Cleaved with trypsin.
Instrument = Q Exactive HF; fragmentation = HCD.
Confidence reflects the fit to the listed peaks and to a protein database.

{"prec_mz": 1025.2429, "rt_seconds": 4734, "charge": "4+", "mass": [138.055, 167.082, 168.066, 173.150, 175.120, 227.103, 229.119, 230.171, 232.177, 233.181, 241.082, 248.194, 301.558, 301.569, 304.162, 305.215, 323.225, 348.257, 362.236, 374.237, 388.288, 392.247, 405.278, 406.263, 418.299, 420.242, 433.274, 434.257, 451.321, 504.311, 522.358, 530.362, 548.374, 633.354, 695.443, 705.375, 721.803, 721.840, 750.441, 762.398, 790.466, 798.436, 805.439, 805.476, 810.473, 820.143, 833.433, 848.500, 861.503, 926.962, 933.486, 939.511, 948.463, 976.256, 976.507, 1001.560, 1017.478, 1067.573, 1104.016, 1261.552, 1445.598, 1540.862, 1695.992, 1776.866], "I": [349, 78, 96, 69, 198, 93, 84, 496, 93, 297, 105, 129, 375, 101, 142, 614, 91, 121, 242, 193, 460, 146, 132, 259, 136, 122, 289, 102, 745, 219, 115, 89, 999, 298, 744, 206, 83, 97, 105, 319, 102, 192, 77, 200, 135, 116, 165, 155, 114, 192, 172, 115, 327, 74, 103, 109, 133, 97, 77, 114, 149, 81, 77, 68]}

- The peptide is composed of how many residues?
  25 residues.

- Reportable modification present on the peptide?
  Yes, the peptide carries a TMTpro tag on the N-terminus, phosphorylation on S8, phosphorylation on S11, a TMTpro tag on K16, a TMTpro tag on K19 and a TMTpro tag on K25.

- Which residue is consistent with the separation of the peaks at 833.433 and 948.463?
  The peaks are 115.030 apart, matching aspartate (D) with residue mass 115.027.

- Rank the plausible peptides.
  1. [+304.2071]-GAAEEADS[+79.9663]EDS[+79.9663]DAEEK[+304.2071]PVK[+304.2071]QEDFPK[+304.2071], probability 99%

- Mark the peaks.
  y2 (548.374), y1 (451.321), y3 (695.443), cleaved tag (305.215), b7 (948.463), b5 (762.398), b4 (633.354), b2 (433.274), b1 (362.236), b3 (504.311), b6 (833.433), y9++ (848.500), y4 (810.473), b8-H3PO4 (1017.478), a2 (405.278), y5 (939.511), b10-H3PO4 (1261.552), int(PVK[+304.2071]QED) (1001.560), y7++ (750.441), y6 (1067.573), y2-H2O (530.362), y9 (1695.992), a6 (805.439)

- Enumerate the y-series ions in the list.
  y1, y2, y3, y4, y5, y6, y7 and y9.

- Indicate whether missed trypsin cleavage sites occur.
  Uncut after K19; total 1.

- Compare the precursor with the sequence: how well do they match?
  The expected m/z is 1025.2460, making the error -3.0 ppm.